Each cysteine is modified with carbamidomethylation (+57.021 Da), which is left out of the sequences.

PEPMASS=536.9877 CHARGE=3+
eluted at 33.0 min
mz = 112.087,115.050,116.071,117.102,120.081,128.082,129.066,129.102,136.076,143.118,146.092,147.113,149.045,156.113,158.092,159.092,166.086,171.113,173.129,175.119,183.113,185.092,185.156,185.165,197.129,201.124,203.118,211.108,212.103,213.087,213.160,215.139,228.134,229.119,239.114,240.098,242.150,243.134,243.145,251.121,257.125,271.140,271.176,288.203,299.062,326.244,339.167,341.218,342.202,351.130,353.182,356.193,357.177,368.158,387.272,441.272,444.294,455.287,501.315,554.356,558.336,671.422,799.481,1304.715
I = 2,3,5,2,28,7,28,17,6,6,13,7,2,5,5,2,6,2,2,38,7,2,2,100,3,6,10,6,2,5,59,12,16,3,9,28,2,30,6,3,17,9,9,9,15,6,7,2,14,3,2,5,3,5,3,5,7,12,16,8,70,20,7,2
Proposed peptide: LVLEVQQQLGGGVIR [confident, 99%]
Chemical formula: C71H125N21O21; Theoretical neutral mass: 1607.9359 Da; Precursor error: +3.3 ppm; Matched intensity: 69%; Backbone bonds with an ion: 12 of 14; Protein match: ATP synthase subunit beta (atpD, A0A191W7F8); Position in protein: 39-53; Taxon: Vibrio anguillarum; Neutral mass: 1607.941 Da
Fragment assignments: 112.087: imm R-17; 115.050: int(GG); 143.118: int(LG-28); 158.092: y1-17; 171.113: int(LG); 175.119: y1; 185.165: a2; 201.124: int(EV-28); 211.108: int(EV-18); 213.160: b2; 215.139: int(LE-28); 228.134: int(VQ); 229.119: int(EV); 242.150: int(QL); 243.134: int(LE); 257.125: int(QQ); 271.140: int(GGGV); 271.176: y2-17; 288.203: y2; 326.244: b3; 339.167: int(EVQ-18); 342.202: int(VLE); 356.193: int(VQQ); 357.177: int(EVQ); 387.272: y3; 441.272: int(VLEV); 444.294: y4; 455.287: b4; 501.315: y5; 554.356: b5; 558.336: y6; 671.422: y7; 799.481: y8; 1304.715: b13-17

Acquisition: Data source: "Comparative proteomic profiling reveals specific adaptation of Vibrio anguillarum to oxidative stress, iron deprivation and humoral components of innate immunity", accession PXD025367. The sample was taken from Vibrio anguillarum. Enzyme: trypsin. Recorded with HCD fragmentation (instrument: Q Exactive).